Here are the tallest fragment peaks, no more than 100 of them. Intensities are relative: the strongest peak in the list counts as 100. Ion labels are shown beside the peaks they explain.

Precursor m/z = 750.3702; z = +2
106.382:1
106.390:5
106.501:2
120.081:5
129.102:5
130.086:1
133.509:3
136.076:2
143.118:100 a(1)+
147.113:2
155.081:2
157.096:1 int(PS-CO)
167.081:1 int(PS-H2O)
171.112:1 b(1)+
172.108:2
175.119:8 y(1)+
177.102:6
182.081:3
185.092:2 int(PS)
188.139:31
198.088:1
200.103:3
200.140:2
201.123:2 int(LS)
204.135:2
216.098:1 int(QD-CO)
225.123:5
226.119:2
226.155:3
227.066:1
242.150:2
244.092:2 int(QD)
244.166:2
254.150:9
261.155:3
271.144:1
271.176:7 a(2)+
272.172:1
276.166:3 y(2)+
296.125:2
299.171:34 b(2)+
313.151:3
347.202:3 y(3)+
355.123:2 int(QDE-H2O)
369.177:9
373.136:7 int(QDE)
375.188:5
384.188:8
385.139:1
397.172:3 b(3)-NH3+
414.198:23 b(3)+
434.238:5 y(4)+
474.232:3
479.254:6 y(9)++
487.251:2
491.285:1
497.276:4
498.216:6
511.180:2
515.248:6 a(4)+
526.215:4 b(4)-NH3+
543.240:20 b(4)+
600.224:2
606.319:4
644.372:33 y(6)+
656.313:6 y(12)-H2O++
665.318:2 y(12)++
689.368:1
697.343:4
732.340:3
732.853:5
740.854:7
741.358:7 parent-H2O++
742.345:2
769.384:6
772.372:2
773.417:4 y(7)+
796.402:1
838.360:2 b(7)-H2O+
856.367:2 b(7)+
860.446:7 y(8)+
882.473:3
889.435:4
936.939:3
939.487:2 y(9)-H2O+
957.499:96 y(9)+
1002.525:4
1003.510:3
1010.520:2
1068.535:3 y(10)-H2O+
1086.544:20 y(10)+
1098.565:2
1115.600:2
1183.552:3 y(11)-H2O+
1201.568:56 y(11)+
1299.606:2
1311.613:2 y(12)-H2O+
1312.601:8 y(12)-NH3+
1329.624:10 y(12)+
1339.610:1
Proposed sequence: [+57.0215]-LQDEPSEPLSATR
Certainty: likely

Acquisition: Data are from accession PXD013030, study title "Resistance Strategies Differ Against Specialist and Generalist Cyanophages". Conditions of this sample: organism: Synechococcus; treatment: cyanophage infection. Proteolytic enzyme: trypsin. How were the spectra acquired? On Q Exactive, using HCD.